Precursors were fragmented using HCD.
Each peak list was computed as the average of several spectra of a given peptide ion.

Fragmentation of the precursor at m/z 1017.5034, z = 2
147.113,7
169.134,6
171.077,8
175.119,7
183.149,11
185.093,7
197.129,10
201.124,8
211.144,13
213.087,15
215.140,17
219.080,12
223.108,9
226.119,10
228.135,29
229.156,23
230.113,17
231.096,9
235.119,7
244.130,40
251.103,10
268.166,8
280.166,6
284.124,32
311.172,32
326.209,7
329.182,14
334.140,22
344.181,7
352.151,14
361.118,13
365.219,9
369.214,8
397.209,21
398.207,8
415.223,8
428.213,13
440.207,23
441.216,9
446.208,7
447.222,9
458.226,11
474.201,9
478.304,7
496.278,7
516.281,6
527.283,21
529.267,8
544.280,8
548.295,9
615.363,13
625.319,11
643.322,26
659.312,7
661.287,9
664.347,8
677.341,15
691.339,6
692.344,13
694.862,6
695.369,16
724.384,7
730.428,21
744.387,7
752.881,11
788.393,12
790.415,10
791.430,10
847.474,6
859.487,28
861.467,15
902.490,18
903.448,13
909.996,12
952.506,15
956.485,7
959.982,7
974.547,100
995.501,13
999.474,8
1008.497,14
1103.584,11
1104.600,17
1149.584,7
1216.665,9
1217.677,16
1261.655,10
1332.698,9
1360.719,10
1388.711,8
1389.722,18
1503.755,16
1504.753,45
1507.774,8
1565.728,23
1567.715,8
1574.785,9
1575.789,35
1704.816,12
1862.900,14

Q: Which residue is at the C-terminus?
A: Lysine, symbol K.

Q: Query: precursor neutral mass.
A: Neutral mass: 2032.992 Da; formula: (m/z − 1.00728) × 2.

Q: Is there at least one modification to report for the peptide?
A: Yep: methylthio (MMTS) blocking on N6.

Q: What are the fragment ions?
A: 147.113 y1 +K | 548.295 y4 +NMR | 677.341 y5 +E | 790.415 y6 +I | 861.467 y7 +A | 974.547 y8 +L | 1103.584 y9 +E | 1216.665 y10 +I | 1388.711 y12 +GD | 694.862 y12^2 | 415.223 b4 | 659.312 y5-18 | 268.166 b3-18 | 397.209 b4-18 | 1008.497 prec-18^2 | 398.207 b4-18 isotope | 791.430 y6 isotope

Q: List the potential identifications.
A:
1) ALTEAN(mmts)GDIELAIENMRK 0.99

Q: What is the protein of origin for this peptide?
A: Elongation factor Ts (tsf, P0A6P1), residues 26 to 43.